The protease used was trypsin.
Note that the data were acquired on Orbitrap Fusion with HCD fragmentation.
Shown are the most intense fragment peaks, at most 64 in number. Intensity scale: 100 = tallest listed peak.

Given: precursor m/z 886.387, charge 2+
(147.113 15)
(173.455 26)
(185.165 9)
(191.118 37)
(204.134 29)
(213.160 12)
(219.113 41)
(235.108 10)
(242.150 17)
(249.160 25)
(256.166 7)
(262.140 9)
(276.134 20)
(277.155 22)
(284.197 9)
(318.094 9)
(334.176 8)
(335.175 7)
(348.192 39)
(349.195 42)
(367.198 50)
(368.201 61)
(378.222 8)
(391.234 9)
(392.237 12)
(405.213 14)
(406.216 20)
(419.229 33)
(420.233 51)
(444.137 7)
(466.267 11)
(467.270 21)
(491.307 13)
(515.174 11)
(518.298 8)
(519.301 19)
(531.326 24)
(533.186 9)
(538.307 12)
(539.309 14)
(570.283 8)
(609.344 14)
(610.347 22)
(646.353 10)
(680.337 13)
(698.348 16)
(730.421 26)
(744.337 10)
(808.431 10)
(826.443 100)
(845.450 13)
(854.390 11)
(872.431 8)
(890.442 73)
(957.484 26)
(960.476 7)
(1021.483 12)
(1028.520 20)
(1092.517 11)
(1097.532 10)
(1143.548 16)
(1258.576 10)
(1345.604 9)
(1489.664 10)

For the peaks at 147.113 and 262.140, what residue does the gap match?
The step is 115.027; aspartate (D) has residue mass 115.027 and matches it.

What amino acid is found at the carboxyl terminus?
The residue is lysine (K).

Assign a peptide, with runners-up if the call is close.
FAGSSDDAMPM[+15.9949]DRIDK (secure, 99%)

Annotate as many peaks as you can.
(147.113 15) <y1>
(173.455 26) <unassigned>
(185.165 9) <unassigned>
(191.118 37) <a2>
(204.134 29) <unassigned>
(213.160 12) <unassigned>
(219.113 41) <b2>
(235.108 10) <unassigned>
(242.150 17) <unassigned>
(249.160 25) <unassigned>
(256.166 7) <unassigned>
(262.140 9) <y2>
(276.134 20) <b3>
(277.155 22) <unassigned>
(284.197 9) <unassigned>
(318.094 9) <int(SDD)>
(334.176 8) <unassigned>
(335.175 7) <unassigned>
(348.192 39) <unassigned>
(349.195 42) <unassigned>
(367.198 50) <unassigned>
(368.201 61) <unassigned>
(378.222 8) <unassigned>
(391.234 9) <unassigned>
(392.237 12) <unassigned>
(405.213 14) <unassigned>
(406.216 20) <unassigned>
(419.229 33) <unassigned>
(420.233 51) <unassigned>
(444.137 7) <unassigned>
(466.267 11) <unassigned>
(467.270 21) <unassigned>
(491.307 13) <unassigned>
(515.174 11) <unassigned>
(518.298 8) <unassigned>
(519.301 19) <unassigned>
(531.326 24) <y4>
(533.186 9) <unassigned>
(538.307 12) <unassigned>
(539.309 14) <unassigned>
(570.283 8) <unassigned>
(609.344 14) <unassigned>
(610.347 22) <unassigned>
(646.353 10) <y5>
(680.337 13) <unassigned>
(698.348 16) <unassigned>
(730.421 26) <unassigned>
(744.337 10) <int(PM[+15.9949]DRID)>
(808.431 10) <unassigned>
(826.443 100) <y7-CH4SO>
(845.450 13) <unassigned>
(854.390 11) <precursor-CH4SO 2+>
(872.431 8) <y7-H2O>
(890.442 73) <y7>
(957.484 26) <y8-CH4SO>
(960.476 7) <unassigned>
(1021.483 12) <y8>
(1028.520 20) <y9-CH4SO>
(1092.517 11) <y9>
(1097.532 10) <unassigned>
(1143.548 16) <y10-CH4SO>
(1258.576 10) <y11-CH4SO>
(1345.604 9) <y12-CH4SO>
(1489.664 10) <y14-CH4SO>

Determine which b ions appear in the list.
b2 and b3.

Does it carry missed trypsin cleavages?
The number of missed sites is 1: after R13.